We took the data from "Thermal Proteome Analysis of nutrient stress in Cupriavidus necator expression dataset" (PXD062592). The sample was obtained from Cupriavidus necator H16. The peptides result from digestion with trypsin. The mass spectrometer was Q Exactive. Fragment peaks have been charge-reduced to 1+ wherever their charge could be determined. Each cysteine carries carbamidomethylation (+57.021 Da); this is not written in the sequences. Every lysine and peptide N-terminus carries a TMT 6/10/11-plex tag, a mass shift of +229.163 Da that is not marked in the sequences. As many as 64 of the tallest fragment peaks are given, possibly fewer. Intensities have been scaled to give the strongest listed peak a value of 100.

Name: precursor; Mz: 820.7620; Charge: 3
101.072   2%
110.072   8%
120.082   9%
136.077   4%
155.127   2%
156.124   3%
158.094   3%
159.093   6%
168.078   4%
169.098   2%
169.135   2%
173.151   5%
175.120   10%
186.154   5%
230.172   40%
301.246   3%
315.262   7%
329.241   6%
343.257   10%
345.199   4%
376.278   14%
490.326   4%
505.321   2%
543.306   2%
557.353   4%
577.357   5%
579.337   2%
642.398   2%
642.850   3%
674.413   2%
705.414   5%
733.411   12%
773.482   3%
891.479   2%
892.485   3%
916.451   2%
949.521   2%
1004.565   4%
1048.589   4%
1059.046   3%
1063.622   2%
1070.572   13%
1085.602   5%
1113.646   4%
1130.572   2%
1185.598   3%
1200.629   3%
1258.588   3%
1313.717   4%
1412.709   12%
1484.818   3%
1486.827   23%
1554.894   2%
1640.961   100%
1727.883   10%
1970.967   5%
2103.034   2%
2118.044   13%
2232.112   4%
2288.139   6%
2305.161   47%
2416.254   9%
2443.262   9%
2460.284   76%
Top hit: LFGGEPANFLDVGGGATTEK + a sodium ion in place of a proton (+21.982 Da) (site open)
Chance of being right: 0.40
Other candidates: n/a
Annotated peaks:
120.08,F immonium
230.17,tag ion
315.26,a(1)
343.26,b(1)
376.28,y(1)
490.33,b(2)
505.32,y(2)
705.41,a(5)
733.41,b(5)
949.52,y(8)
1048.59,y(9)
1185.60,y(10)
1412.71,b(11)
1727.88,y(15)
1970.97,y(18)
2118.04,y(19)
2460.28,p